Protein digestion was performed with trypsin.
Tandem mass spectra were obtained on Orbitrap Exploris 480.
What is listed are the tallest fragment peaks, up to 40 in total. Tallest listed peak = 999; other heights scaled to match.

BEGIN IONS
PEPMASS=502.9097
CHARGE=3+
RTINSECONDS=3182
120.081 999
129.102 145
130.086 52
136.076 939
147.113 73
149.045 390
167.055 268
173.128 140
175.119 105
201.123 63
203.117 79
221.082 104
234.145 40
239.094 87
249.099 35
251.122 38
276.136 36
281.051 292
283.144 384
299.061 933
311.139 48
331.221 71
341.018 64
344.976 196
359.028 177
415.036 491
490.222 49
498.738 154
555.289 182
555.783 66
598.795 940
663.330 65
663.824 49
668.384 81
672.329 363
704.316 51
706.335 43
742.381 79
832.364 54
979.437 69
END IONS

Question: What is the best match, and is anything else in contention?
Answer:
* YFSIFQC[+57.0215]TERR - firm, 99%

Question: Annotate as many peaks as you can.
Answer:
imm F 120.081
imm Y 136.076
SI-CO internal 173.128
y(1) 175.119
SI internal 201.123
FQ internal 276.136
a(2) 283.144
b(2) 311.139
y(2) 331.221
y(7)-NH3 2+ 490.222
y(7) 2+ 498.738
y(9) 2+ 598.795
y(10)-H2O 2+ 663.330
y(10)-NH3 2+ 663.824
y(10) 2+ 672.329
y(5)-NH3 704.316
y(7)-NH3 979.437

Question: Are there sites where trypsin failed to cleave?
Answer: 1 in total, after R10.

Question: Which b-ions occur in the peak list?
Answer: b2.

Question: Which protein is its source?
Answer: Sushi domain-containing protein (A0A8C4NRY6), residues 211 to 221.

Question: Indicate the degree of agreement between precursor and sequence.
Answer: The theoretical m/z is 502.9101, which gives an error of -0.8 ppm.